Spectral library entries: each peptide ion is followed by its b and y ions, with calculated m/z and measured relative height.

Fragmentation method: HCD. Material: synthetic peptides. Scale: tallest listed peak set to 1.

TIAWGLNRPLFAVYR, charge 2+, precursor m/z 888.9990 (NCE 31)
865.4930 ... 1.00 "y7"
175.1190 ... 0.95 "y1"
215.1390 ... 0.56 "b2"
286.1761 ... 0.48 "b3"
1602.8792 ... 0.31 "b14"
912.5050 ... 0.29 "b8"
1439.8158 ... 0.22 "b13"
338.1823 ... 0.17 "y2"
781.9332 ... 0.17 "y13++"
1340.7473 ... 0.15 "b12"
508.2878 ... 0.13 "y4"
746.4146 ... 0.13 "y12++"
653.3749 ... 0.12 "y11++"
670.8773 ... 0.11 "b12++"
655.3562 ... 0.10 "y5"
529.2769 ... 0.09 "b5"
838.4752 ... 0.08 "y14++"
1269.7102 ... 0.08 "b11"
437.2507 ... 0.07 "y3"
472.2554 ... 0.07 "b4"
624.8642 ... 0.06 "y10++"
1122.6418 ... 0.06 "b10"
635.3588 ... 0.05 "b11++"
1305.7427 ... 0.05 "y11"
433.2502 ... 0.03 "y7++"
568.3222 ... 0.03 "y9++"
720.4115 ... 0.03 "b13++"
642.3610 ... 0.02 "b6"

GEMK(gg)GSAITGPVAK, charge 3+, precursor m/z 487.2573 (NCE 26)
572.3402 ... 1.00 "y6"
775.3403 ... 0.38 "b7"
471.2926 ... 0.27 "y5"
637.3503 ... 0.21 "y12++"
685.4243 ... 0.15 "y7"
414.2711 ... 0.11 "y4"
187.0713 ... 0.10 "b2"
147.1128 ... 0.08 "y1"
888.4244 ... 0.08 "b8"
286.6738 ... 0.07 "y6++"
900.5149 ... 0.07 "y10"
218.1499 ... 0.06 "y2"
343.2158 ... 0.05 "y7++"
571.8300 ... 0.05 "y11++"
704.3032 ... 0.05 "b6"
756.4614 ... 0.04 "y8"

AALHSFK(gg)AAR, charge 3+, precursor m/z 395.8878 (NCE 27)
793.4315 ... 1.00 "y6"
465.7488 ... 0.97 "y7++"
317.1932 ... 0.71 "y3"
557.8094 ... 0.56 "y9++"
522.2909 ... 0.54 "y8++"
143.0815 ... 0.35 "b2"
175.1190 ... 0.32 "y1"
246.1561 ... 0.25 "y2"
706.3995 ... 0.18 "y5"
559.3311 ... 0.17 "y4"
480.2565 ... 0.12 "b5"
930.4904 ... 0.11 "y7"
393.2245 ... 0.09 "b4"
627.3250 ... 0.06 "b6"

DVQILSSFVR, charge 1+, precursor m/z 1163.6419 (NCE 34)
343.1612 ... 1.00 "b3"
1048.6150 ... 0.84 "y9"
456.2453 ... 0.70 "b4"
175.1190 ... 0.61 "y1"
569.3293 ... 0.31 "b5"
215.1026 ... 0.11 "b2"
656.3614 ... 0.11 "b6"
508.2878 ... 0.08 "y4"
274.1874 ... 0.07 "y2"
595.3198 ... 0.07 "y5"
421.2558 ... 0.06 "y3"
708.4039 ... 0.06 "y6"
821.4880 ... 0.05 "y7"
949.5466 ... 0.04 "y8"
890.4618 ... 0.03 "b8"
743.3934 ... 0.02 "b7"
989.5302 ... 0.02 "b9"

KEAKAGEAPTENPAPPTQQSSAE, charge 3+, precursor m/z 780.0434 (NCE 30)
697.8492 ... 1.00 "b14++"
944.4319 ... 0.75 "y9"
148.0604 ... 0.56 "y1"
219.0975 ... 0.48 "y2"
909.4550 ... 0.33 "b18++"
613.8042 ... 0.27 "b12++"
1394.6910 ... 0.18 "b14"
973.4843 ... 0.17 "b19++"
845.4258 ... 0.15 "b17++"
662.3306 ... 0.14 "b13++"
746.3755 ... 0.13 "b15++"
1226.6012 ... 0.13 "b12"
393.1616 ... 0.11 "y4"
1017.0004 ... 0.11 "b20++"
1060.5164 ... 0.11 "b21++"
306.1296 ... 0.10 "y3"
521.2202 ... 0.08 "y5"
1096.0349 ... 0.07 "b22++"
847.3792 ... 0.06 "y8"

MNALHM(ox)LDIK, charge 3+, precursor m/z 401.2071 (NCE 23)
535.7868 ... 1.00 "y9++"
260.1969 ... 0.76 "y2"
478.7653 ... 0.39 "y8++"
147.1128 ... 0.17 "y1"
386.7047 ... 0.15 "y6++"
246.0907 ... 0.14 "b2"
443.2468 ... 0.12 "y7++"
471.7122 ... 0.12 "b8++"
772.4022 ... 0.12 "y6"
635.3433 ... 0.09 "y5"
317.1278 ... 0.04 "b3"
488.3079 ... 0.04 "y4"
375.2238 ... 0.03 "y3"
885.4863 ... 0.03 "y7"

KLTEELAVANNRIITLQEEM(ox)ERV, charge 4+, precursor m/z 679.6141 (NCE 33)
808.3505 ... 1.00 "y6"
785.4404 ... 0.97 "b7"
783.4541 ... 0.95 "b14++"
833.9780 ... 0.92 "b15++"
670.3701 ... 0.73 "b12++"
118.0863 ... 0.65 "y1"
726.9121 ... 0.65 "b13++"
714.4033 ... 0.55 "b6"
550.2654 ... 0.48 "y4"
884.5088 ... 0.44 "b8"
936.4091 ... 0.41 "y7"
601.3192 ... 0.38 "b5"
403.2299 ... 0.35 "y3"
916.4702 ... 0.35 "y15++"
890.5200 ... 0.30 "b16++"
274.1874 ... 0.29 "y2"
393.2238 ... 0.20 "b7++"
880.9516 ... 0.20 "y14++"
242.1863 ... 0.18 "b2"
955.5459 ... 0.18 "b9"
954.5493 ... 0.15 "b17++"
442.7580 ... 0.12 "b8++"
556.3210 ... 0.12 "b15+++"
468.7082 ... 0.09 "y7++"
966.0044 ... 0.09 "y16++"
275.6363 ... 0.08 "y4++"
472.2766 ... 0.08 "b4"
1150.5409 ... 0.08 "y9"
340.1576 ... 0.06 "y5++"
343.2340 ... 0.06 "b3"
823.9302 ... 0.06 "y13++"
1049.4932 ... 0.06 "y8"
357.7053 ... 0.05 "b6++"
478.2766 ... 0.05 "b9++"
301.1632 ... 0.03 "b5++"

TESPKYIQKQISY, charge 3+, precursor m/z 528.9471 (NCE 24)
677.8719 ... 1.00 "y11++"
231.0975 ... 0.64 "b2"
182.0812 ... 0.35 "y1"
269.1132 ... 0.22 "y2"
634.3559 ... 0.19 "y10++"
702.3801 ... 0.10 "b12++"
742.3932 ... 0.10 "y12++"
318.1296 ... 0.09 "b3"
658.8641 ... 0.07 "b11++"
638.3508 ... 0.06 "y5"
585.8295 ... 0.05 "y9++"
602.3220 ... 0.04 "b10++"
766.4094 ... 0.04 "y6"
706.3406 ... 0.03 "b6"
819.4247 ... 0.02 "b7"
947.4833 ... 0.02 "b8"
1042.5568 ... 0.02 "y8"
382.1973 ... 0.01 "y3"
510.2558 ... 0.01 "y4"
879.4935 ... 0.01 "y7"

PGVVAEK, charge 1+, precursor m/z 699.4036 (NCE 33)
254.1499 ... 1.00 "b3"
353.2183 ... 0.49 "b4"
347.1925 ... 0.46 "y3"
155.0815 ... 0.37 "b2"
424.2554 ... 0.37 "b5"
446.2609 ... 0.35 "y4"
553.2980 ... 0.25 "b6"
147.1128 ... 0.13 "y1"
602.3508 ... 0.12 "y6"
276.1554 ... 0.11 "y2"
545.3293 ... 0.05 "y5"